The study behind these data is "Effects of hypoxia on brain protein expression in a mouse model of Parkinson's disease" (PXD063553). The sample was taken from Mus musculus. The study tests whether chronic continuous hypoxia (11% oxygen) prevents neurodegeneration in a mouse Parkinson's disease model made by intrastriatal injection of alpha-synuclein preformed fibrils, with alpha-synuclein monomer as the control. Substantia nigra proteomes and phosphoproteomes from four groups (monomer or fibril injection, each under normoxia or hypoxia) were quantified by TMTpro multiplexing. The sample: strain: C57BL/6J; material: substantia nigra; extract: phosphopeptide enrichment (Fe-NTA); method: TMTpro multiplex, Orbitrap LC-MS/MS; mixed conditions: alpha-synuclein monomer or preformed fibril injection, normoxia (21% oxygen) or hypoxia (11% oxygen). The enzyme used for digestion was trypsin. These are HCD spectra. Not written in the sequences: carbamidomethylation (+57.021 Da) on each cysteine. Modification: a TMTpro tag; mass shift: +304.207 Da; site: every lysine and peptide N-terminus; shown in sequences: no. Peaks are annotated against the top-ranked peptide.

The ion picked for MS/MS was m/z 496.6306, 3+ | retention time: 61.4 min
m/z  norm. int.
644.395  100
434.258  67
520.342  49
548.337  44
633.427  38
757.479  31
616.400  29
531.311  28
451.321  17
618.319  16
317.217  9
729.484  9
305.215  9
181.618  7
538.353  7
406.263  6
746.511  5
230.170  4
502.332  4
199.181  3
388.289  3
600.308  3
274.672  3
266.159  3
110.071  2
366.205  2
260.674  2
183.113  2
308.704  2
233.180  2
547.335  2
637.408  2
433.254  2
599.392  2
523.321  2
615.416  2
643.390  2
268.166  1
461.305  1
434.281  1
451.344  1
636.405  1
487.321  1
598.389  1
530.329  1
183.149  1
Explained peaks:
451.321 → y1 +K
618.319 → y2 +S[+79.9663]
366.205 → y3++ +L
434.258 → b1 +E
531.311 → b2 +P
644.395 → b3 +L
757.479 → b4 +I
520.342 → y2-H3PO4
600.308 → y2-H2O
260.674 → y2-H3PO4++
633.427 → y3-H3PO4
317.217 → y3-H3PO4++
746.511 → y4-H3PO4
406.263 → a1
616.400 → a3
729.484 → a4
305.215 → whole tag
Putative IDs:
- EPLILS[+79.9663]K (uncertain, 50%)
- EPLIIS[+79.9663]K (uncertain, 50%)
Measured neutral mass: 1486.870 Da